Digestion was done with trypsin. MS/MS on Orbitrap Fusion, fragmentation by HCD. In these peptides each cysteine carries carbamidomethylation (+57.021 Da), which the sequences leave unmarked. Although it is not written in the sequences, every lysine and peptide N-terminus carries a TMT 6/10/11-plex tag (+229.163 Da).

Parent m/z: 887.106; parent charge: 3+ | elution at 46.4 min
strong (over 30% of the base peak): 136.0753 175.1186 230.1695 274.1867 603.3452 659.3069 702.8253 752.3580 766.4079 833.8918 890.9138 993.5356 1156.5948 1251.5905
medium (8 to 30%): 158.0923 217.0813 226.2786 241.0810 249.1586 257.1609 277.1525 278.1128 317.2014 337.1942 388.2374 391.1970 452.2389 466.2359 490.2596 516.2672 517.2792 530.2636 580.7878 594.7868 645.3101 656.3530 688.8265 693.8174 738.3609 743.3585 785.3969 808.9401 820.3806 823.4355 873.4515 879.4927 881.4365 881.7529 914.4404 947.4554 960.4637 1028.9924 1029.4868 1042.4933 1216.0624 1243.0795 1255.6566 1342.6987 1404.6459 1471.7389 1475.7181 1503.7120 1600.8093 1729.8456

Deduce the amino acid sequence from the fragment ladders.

Neutral mass 2658.296 Da (precursor m/z 887.106, 3+).

y series | from C-terminus | start H2O + H+ (19.018):
y1 175.1186: +156.1008 = R
y2 274.1867: +99.0681 = V
y4 490.2596: +216.0729 = a gap that may be D + T, or E + S (this step gives no order)
y5 603.3452: +113.0856 = L/I
y6 766.4079: +163.0627 = Y
y7 879.4927: +113.0848 = L/I
y8 993.5356: +114.0429 = N
y9 1156.5948: +163.0592 = Y
y10 1255.6566: +99.0618 = V
y11 1342.6987: +87.0421 = S
y12 1471.7389: +129.0402 = E
What remains between the final y ion and the whole peptide (MH+)? 1187.56 = a stretch of undetermined residues

Stepping through the b ions from the N-terminus, beginning from a proton (1.007):
b1 317.2014: +316.1941 = S with the terminal +229.16
b2 388.2374: +71.0360 = A
b3 517.2792: +129.0418 = E
b? 1404.6459: +887.3667 = a stretch of undetermined residues
b? 1503.7120: +99.0661 = V

Across the two ladders, b 517.2792 to the complement of y 1471.7389: 671.29 = a stretch of undetermined residues

Result: SAE[gap 671.29]ESVYNLYL[gap 216.0729]VR, incomplete where a mass is shown. L stands for leucine or isoleucine, which have the same mass.

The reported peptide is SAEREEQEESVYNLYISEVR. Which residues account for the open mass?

REEQE weighs 671.287, for the gap of 671.29.
SE weighs 216.075, for the gap of 216.0729.
The whole peptide comes to 2658.298 Da, against 2658.296 measured.

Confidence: firm
Peak identities:
175.12,y1
274.19,y2
490.26,y4
603.35,y5
766.41,y6
879.49,y7
993.54,y8
1156.59,y9
1255.66,y10
1342.70,y11
1471.74,y12
317.20,b1
388.24,b2
517.28,b3
337.19,b4(2+)
466.24,b6(2+)
530.26,b7(2+)
594.79,b8(2+)
659.31,b9(2+)
1404.65,b10
702.83,b10(2+)
1503.71,b11
752.36,b11(2+)
833.89,b12(2+)
890.91,b13(2+)
947.46,b14(2+)
1028.99,b15(2+)
158.09,y1-17
257.16,y2-17
656.35,b4-17
785.40,b5-17
914.44,b6-17
1042.49,b7-17
693.82,b10-18(2+)
743.36,b11-18(2+)
1475.72,a11
881.44,p-17(3+)
217.08,internal ES
249.16,internal LY-28
277.15,internal LY
278.11,internal YN
391.20,internal YNL
136.08,Imm-Y
230.17,whole tag
1029.49,b15(2+)+i